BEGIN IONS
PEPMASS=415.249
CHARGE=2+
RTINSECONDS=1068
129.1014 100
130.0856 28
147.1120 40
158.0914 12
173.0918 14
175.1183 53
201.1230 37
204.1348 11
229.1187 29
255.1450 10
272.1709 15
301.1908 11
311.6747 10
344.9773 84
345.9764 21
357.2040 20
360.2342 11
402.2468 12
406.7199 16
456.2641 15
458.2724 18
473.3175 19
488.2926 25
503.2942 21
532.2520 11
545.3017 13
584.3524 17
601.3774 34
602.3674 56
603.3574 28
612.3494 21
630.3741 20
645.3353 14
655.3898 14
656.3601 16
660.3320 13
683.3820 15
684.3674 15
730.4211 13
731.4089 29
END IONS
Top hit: VELQGKR 0.95; else LNELRGK 0.05
Chemical formula: C35H64N12O11
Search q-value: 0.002
Protein's organism: Homo sapiens
Ion assignments (best match): 175.1183 y1 +R | 360.2342 y3 +GK | 488.2926 y4 +Q | 601.3774 y5 +L | 301.1908 y5++ | 730.4211 y6 +E | 229.1187 b2 +VE | 158.0914 y1-NH3 | 584.3524 y5-NH3 | 357.2040 y6-NH3++ | 201.1230 a2

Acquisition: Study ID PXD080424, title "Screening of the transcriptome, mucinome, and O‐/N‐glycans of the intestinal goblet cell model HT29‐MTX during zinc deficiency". Biological source: Homo sapiens. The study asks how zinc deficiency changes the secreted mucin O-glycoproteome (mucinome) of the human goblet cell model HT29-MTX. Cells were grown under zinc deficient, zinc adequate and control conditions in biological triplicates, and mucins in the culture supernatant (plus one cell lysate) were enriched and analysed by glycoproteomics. Protein digestion was performed with trypsin. For these measurements the instrument was Orbitrap Eclipse and fragmentation was done by HCD.